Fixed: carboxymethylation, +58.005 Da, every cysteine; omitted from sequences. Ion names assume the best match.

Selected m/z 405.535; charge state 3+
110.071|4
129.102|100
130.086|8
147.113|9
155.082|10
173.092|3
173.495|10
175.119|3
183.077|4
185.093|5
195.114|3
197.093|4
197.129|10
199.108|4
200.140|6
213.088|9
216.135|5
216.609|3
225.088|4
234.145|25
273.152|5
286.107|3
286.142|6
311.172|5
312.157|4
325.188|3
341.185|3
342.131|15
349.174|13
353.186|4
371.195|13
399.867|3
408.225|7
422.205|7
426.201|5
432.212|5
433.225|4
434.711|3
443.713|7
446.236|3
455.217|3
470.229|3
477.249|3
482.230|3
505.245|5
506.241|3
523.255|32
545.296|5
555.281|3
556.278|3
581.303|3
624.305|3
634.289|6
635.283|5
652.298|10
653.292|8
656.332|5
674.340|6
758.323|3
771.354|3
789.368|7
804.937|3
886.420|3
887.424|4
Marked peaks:
ion	m/z
y1+	147.113
b2+	185.093
b4+	371.195
b8+	771.354
y1-H2O+	129.102
y1-NH3+	130.086
y5-H2O+	555.281
b4-H2O+	353.186
b7-H2O+	624.305
precursor-NH3+++	399.867
ID: SPSVSSPEPAEK (prob. 90%)
Modifications: none
Bonds covered: 4 of 11
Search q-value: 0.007
Taxon: Homo sapiens
Measured neutral mass: 1213.583 Da
Residues whose order the peaks leave open: S1-P2, S3-V4, S5-E8, P9-E11

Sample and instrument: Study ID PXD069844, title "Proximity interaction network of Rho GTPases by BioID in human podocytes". Sample source (organism): Homo sapiens. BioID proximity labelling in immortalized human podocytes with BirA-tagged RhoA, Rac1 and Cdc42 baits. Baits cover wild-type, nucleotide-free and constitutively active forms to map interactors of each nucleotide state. The sample: material: immortalized podocytes, streptavidin pulldown; treatment: BioID bait Rac1; genotype: wild type. Digestion enzyme: trypsin. Instrument | Orbitrap Fusion.